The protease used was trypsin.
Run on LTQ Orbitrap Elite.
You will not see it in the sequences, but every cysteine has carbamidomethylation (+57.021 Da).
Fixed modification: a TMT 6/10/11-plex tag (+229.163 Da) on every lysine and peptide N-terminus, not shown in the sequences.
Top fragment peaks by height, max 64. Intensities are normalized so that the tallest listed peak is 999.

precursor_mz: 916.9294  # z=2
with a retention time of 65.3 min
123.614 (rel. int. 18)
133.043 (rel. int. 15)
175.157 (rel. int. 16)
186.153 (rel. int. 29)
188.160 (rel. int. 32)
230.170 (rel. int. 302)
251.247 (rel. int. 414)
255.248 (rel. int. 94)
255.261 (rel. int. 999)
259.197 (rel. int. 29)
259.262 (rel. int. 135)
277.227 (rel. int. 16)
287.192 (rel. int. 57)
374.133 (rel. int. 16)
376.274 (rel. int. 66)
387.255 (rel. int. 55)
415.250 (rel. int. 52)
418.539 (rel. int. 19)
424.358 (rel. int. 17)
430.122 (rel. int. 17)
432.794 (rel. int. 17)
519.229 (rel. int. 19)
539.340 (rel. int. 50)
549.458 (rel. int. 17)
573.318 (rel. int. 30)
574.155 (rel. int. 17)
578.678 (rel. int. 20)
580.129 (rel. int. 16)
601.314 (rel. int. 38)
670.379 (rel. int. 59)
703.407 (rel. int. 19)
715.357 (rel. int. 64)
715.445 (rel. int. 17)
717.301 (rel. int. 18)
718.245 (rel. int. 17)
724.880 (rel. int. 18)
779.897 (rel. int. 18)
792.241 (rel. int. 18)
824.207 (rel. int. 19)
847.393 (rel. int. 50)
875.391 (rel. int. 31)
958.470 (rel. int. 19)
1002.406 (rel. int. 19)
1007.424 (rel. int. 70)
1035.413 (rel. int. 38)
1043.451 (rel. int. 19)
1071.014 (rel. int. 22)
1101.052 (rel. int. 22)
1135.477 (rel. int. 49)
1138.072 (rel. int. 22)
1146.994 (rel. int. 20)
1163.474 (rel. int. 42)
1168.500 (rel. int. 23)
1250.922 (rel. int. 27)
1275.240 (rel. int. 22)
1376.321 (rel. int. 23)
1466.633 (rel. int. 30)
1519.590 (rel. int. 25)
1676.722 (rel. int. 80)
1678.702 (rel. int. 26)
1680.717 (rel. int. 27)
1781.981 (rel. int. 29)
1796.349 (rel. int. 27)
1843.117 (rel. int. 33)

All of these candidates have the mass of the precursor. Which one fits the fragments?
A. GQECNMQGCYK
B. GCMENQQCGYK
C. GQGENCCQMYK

The peptide is GQGENCCQMYK (C).

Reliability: firm
Annotated peaks:
133.043  C(cam) immonium
230.170  intact tag
259.197  a1
287.192  b1
376.274  y1
387.255  a2
415.250  b2
539.340  y2
573.318  a4
601.314  b4
670.379  y3
715.357  b5
847.393  a6
875.391  b6
958.470  y5
1007.424  a7
1035.413  b7
1135.477  a8
1163.474  b8